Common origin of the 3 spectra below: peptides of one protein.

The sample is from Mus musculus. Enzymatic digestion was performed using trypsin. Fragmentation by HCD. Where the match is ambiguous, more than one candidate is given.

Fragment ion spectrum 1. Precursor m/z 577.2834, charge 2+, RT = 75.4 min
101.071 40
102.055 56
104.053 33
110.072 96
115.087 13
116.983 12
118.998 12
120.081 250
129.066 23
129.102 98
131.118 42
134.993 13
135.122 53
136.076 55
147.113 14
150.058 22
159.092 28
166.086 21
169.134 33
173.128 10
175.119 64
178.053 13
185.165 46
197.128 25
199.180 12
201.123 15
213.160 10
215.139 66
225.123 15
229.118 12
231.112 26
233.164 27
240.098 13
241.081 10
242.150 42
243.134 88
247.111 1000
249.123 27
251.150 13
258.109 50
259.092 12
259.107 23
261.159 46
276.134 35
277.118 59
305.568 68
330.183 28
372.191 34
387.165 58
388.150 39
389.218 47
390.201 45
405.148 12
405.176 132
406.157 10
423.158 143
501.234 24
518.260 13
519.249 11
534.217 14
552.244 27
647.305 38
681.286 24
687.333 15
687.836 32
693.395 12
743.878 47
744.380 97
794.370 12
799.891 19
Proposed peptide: IEFEQFLPM [0.99]
Assigned peaks: y2 247.11 | F immonium 120.08 | FEQ internal 405.18 | b2 243.13 | a2 215.14 | EF internal 277.12 | FEQ-H2O internal 387.17 | E immonium 102.06 | EQ internal 258.11 | QFL internal 389.22 | FL internal 261.16 | b3 390.20 | Q immonium 101.07 | EFE-H2O internal 388.15 | b5 647.31 | QF internal 276.13 | b3-H2O 372.19 | M immonium 104.05 | FEQF internal 552.24 | FL-CO internal 233.16 | EF-CO internal 249.12 | b4-H2O 501.23 | EF-H2O internal 259.11 | y1 150.06 | b2-H2O 225.12 | EFEQ internal 534.22 | EQ-H2O internal 240.10 | EQFL internal 518.26 | b6 794.37 | b4 519.25 | EFE internal 406.16

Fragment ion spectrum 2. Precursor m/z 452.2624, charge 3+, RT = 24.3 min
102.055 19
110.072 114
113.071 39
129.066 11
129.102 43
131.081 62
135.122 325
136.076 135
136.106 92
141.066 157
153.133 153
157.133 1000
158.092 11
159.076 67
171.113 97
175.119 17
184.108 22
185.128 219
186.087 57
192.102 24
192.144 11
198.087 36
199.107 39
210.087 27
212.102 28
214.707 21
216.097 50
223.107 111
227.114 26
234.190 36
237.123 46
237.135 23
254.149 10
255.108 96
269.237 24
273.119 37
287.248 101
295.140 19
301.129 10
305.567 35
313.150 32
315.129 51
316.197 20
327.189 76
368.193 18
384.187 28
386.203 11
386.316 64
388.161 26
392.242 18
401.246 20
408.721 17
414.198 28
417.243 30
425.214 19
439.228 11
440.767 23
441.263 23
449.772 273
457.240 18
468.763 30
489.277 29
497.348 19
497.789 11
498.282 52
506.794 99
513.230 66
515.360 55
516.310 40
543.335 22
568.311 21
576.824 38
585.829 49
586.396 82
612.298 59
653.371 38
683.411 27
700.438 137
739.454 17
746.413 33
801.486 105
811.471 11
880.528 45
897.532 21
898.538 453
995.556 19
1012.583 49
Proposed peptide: ALGTNPTNAEVK(+6.02)K(+6.02) [0.99]
Assigned peaks: a2 157.13 | y8 898.54 | y1-H2O 135.12 | y8 2+ 449.77 | b2 185.13 | GT-H2O internal 141.07 | y1 153.13 | y6 700.44 | y7 801.49 | y2 287.25 | y9 2+ 506.79 | LG internal 171.11 | GTN-H2O internal 255.11 | y1-NH3 136.11 | y5 586.40 | GT internal 159.08 | PTNAE internal 513.23 | y3 386.32 | GT-CO internal 131.08 | PTNAEV internal 612.30 | NA internal 186.09 | y4 515.36 | y9-NH3 2+ 498.28 | NAE internal 315.13 | TN internal 216.10 | y9 1012.58 | y11 2+ 585.83 | y8-H2O 880.53 | PT internal 199.11 | y11-H2O 2+ 576.82 | GTN internal 273.12 | VK(+6.02) internal 234.19 | TN-H2O internal 198.09 | TNP internal 313.15 | NP internal 212.10 | TNPT internal 414.20 | PTNA internal 384.19 | y6-NH3 683.41 | y2-H2O 269.24 | y8-H2O 2+ 440.77 | y8-NH3 2+ 441.26 | NP-CO internal 184.11 | y7 2+ 401.25 | y9-NH3 995.56 | E immonium 102.06 | y4-H2O 497.35 | TNP-H2O internal 295.14 | b5 457.24 | y7-H2O 2+ 392.24 | NA-CO internal 158.09 | y9-H2O 2+ 497.79 | b5-H2O 439.23 | LGTN internal 386.20

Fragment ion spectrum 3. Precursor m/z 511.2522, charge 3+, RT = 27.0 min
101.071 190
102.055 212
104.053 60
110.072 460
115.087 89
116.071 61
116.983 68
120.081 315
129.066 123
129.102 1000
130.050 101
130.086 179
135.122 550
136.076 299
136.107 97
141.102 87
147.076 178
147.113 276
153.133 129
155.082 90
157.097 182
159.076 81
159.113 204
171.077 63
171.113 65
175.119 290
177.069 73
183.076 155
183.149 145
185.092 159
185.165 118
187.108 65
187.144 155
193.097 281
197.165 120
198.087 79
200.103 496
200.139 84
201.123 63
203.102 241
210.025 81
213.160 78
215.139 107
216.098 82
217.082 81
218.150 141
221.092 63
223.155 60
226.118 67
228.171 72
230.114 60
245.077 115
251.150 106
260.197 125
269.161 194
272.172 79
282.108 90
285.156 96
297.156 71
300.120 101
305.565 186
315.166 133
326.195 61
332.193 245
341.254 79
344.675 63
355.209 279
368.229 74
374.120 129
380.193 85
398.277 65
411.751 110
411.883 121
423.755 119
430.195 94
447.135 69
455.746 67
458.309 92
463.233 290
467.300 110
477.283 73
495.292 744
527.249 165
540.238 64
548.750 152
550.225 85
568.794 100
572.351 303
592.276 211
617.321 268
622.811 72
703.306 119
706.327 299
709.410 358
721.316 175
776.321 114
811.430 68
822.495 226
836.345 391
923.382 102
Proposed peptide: KVLGNPSN(+0.98)EEMNAK [0.98]
Assigned peaks: y1-H2O 129.10 | b5-NH3 495.29 | y7 836.35 | y4 463.23 | y1 147.11 | y3 332.19 | E immonium 102.06 | y5 592.28 | y1-NH3 130.09 | y6 721.32 | y2 218.15 | y3-NH3 315.17 | N(+0.98)EE internal 374.12 | y6-H2O 703.31 | y8 923.38 | PSN(+0.98) internal 300.12 | LGN internal 285.16 | PSN(+0.98)-H2O internal 282.11 | y2-H2O 200.14 | b3 341.25 | b2 228.17 | b8 811.43 | b4 398.28 | y2-NH3 201.12 | M immonium 104.05

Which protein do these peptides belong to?
Myosin light chain 1/3, skeletal muscle isoform (Myl1, P05977).

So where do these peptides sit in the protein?
ALGTNPTNAEVKK (75-87), KVLGNPSNEEMNAK (87-100), IEFEQFLPM (102-110).

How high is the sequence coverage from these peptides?
19%, that is 35 of 188 residues.